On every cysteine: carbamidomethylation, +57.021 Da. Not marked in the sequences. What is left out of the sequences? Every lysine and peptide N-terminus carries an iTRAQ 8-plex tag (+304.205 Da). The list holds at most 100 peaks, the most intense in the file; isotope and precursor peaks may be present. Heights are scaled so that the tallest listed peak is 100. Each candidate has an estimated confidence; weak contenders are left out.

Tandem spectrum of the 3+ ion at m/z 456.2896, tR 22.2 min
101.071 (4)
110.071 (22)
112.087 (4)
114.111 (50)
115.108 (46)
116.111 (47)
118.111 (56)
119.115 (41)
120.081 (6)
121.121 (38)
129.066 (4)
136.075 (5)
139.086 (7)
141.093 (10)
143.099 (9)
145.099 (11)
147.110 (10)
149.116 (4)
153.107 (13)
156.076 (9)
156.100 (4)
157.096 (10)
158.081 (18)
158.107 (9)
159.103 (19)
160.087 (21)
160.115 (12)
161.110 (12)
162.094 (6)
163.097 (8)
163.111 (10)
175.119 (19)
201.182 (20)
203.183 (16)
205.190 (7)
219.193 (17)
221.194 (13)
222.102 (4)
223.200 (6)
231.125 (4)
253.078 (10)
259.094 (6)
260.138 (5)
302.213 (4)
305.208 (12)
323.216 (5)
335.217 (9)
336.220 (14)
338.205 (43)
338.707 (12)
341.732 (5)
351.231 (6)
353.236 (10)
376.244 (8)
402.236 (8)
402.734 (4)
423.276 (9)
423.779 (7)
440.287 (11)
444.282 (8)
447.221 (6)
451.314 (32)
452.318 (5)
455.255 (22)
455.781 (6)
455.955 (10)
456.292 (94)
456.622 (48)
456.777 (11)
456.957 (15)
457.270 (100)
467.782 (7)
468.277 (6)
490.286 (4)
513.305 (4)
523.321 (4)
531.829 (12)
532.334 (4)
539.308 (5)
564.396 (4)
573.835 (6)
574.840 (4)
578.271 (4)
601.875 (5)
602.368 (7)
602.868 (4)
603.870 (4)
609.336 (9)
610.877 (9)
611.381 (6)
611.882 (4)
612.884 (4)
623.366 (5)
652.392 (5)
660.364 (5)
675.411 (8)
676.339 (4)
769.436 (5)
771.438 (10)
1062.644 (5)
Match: unidentified
Precursor neutral mass: 1365.847 Da

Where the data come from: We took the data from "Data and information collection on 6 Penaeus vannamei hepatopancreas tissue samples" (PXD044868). The biological material was derived from Penaeus vannamei. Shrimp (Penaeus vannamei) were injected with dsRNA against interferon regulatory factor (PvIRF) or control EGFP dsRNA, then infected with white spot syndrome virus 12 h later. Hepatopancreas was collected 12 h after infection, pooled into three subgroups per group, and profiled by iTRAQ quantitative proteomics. Recorded for this sample: material: hepatopancreas; treatment: white spot syndrome virus infection; time: 12 h post infection. Proteins were subjected to digestion with trypsin. The spectra were recorded on Q Exactive HF.